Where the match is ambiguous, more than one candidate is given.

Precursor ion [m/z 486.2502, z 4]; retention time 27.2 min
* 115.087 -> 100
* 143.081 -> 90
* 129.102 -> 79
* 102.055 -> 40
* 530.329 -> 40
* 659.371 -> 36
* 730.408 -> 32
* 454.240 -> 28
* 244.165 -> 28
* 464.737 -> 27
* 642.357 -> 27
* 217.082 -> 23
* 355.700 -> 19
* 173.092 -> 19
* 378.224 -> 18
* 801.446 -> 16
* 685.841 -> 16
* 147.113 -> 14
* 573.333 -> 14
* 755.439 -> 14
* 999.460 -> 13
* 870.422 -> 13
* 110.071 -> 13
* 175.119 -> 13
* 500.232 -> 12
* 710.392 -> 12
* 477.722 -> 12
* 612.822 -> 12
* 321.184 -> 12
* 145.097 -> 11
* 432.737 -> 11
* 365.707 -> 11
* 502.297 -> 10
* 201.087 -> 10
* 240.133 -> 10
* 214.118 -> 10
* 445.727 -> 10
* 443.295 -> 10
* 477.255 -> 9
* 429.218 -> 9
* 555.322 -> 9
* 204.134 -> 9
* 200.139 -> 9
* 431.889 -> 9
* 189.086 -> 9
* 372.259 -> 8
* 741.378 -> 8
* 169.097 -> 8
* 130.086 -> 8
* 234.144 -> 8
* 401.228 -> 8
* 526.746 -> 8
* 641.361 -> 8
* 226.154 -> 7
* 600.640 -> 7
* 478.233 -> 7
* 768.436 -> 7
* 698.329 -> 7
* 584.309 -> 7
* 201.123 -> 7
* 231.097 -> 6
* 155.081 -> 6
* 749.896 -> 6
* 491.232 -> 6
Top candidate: AAATEKPVDEEAAESAKPK (confidence 99%)
Mods: none
Backbone bonds with an ion: 12 of 18
Residues whose order the peaks leave open: T4-E5, P7-E11
Fragment annotation:
102.06  immonium E
115.09  a2
129.10  y1-H2O
130.09  y1-NH3
143.08  b2
145.10  int. AT-CO
147.11  y1
155.08  int. AT-H2O
173.09  int. AT
189.09  int. ES-CO
200.14  int. AK
201.09  int. EA
214.12  b3
217.08  int. ES
226.15  y2-H2O
231.10  int. TE
244.17  y2
321.18  y6-H2O++
365.71  y7++
372.26  y3
401.23  y8++
443.30  y4
530.33  y5
600.64  y17+++
641.36  y6-H2O
659.37  y6
685.84  y13++
730.41  y7
741.38  y14-NH3++
749.90  y14++
801.45  y8

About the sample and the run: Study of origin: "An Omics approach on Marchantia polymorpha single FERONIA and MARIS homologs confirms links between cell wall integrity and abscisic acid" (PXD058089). The origin of the sample is Marchantia polymorpha. The sample: run type: fraction series; material: thallus with rhizoids; pooled conditions: Tak-1, Tak-2, Mpfer-1, Mpmri-1; extract: strong cation exchange fractionation; fraction: SCX fraction 6. Peptides were produced with trypsin as the protease. Instrument: Q Exactive Plus (fragmentation by HCD).